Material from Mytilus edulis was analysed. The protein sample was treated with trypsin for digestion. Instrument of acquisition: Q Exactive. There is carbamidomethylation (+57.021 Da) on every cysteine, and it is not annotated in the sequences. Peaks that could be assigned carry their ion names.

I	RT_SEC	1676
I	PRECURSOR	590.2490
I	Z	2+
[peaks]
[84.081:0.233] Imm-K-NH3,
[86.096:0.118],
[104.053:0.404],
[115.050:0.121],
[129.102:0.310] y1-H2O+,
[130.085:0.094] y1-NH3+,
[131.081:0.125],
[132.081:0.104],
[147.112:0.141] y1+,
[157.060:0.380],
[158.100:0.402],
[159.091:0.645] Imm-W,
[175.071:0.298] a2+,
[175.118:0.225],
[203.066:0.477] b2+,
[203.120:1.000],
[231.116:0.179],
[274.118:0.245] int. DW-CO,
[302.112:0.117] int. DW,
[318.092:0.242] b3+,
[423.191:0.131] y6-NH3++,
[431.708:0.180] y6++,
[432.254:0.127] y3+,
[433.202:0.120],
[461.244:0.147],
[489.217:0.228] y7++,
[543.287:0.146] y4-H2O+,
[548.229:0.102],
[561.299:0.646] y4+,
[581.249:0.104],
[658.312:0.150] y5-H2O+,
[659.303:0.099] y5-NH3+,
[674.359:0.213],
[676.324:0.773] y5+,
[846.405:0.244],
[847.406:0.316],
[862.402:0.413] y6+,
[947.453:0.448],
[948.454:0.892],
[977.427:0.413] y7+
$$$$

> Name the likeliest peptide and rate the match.
SDDWDEREK 99%
Probable second peptide in the scan: MVTGDNVNTAR [z=2] - 175.118 y1+ | 231.116 b2+ | 461.244 y4+ | 674.359 y6+ | 846.405 y8+ | 947.453 y9+